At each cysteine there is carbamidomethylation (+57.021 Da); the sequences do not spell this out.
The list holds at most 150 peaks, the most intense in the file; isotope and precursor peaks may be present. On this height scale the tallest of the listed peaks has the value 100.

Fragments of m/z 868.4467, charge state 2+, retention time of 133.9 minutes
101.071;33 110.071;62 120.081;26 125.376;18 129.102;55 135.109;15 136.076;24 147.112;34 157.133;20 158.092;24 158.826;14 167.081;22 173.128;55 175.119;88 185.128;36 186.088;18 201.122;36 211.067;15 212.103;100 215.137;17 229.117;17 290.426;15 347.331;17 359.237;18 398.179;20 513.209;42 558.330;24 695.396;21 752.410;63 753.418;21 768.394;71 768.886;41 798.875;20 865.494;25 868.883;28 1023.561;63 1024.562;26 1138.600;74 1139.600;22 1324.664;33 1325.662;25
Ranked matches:
  TVPNWDGTLGHAQAIR (99%)
Modified residues: none
Theoretical neutral mass: 1734.8802 Da
Share of listed intensity explained: 73%
From protein: Glutathione hydrolase proenzyme (ggt_1, A0ABR4RG73)
Assigned peaks: 175.119 is y(1) | 359.237 is y(3) | 558.330 is y(5) | 695.396 is y(6) | 752.410 is y(7) | 865.494 is y(8) | 1023.561 is y(10) | 1138.600 is y(11) | 1324.664 is y(12) | 768.394 is y(14)++ | 201.122 is b(2) | 158.092 is y(1)-NH3 | 173.128 is a(2) | 157.133 is internal-AI-CO | 185.128 is internal-AI | 212.103 is internal-PN | 215.137 is internal-TL | 398.179 is internal-PNW | 513.209 is internal-PNWD | 101.071 is imm. Q | 110.071 is imm. H | 753.418 is y(7) iso1 | 1024.562 is y(10) iso1 | 1139.600 is y(11) iso1 | 1325.662 is y(12) iso1

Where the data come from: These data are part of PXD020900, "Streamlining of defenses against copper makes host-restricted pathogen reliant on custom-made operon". The sample derives from Bordetella bronchiseptica. Sample details: material: cells; medium: Stainer-Scholte medium. Protease used: trypsin. Acquisition was done on Q Exactive.